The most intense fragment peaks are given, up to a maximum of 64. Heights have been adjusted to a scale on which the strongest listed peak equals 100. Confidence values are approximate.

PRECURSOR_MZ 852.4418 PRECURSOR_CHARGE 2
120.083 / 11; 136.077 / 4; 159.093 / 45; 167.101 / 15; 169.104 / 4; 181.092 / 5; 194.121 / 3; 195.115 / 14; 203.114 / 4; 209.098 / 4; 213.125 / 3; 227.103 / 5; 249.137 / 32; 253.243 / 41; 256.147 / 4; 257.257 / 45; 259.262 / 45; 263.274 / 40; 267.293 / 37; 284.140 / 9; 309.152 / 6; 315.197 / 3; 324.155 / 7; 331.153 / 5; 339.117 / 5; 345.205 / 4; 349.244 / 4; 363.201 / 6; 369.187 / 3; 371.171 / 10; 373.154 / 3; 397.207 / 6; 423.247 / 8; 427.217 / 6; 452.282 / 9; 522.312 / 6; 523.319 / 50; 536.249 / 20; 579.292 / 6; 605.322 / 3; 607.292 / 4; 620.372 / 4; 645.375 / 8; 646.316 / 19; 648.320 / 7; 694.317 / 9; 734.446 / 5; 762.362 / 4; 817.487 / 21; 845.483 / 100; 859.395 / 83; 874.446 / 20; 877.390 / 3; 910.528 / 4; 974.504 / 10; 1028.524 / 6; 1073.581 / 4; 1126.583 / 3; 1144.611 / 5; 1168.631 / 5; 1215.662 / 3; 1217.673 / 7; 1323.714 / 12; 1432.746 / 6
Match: (+304.21)-FAPPQPPEPWSF
Probability: 40%
Close rivals: other - 60%
Assignments: F immonium (120.083) | W immonium (159.093) | int PPE (324.155) | int PWS (371.171) | b1 (452.282) | b2 (523.319) | y4 (536.249) | b3 (620.372) | int PPQPPE (646.316) | int PPEPWS (694.317) | a5 (817.487) | b5 (845.483) | y7 (859.395) | b8 (1168.631)

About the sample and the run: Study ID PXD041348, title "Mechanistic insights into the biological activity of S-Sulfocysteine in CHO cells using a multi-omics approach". The sample analysed here came from Cricetulus griseus. The sample: run type: fraction series; strain: CHO-K1 GS; material: cells; extract: tryptic peptides, high pH reversed-phase fraction; fraction: fraction 3. The protein sample was treated with trypsin for digestion. Measurements were performed with timsTOF Pro as the instrument.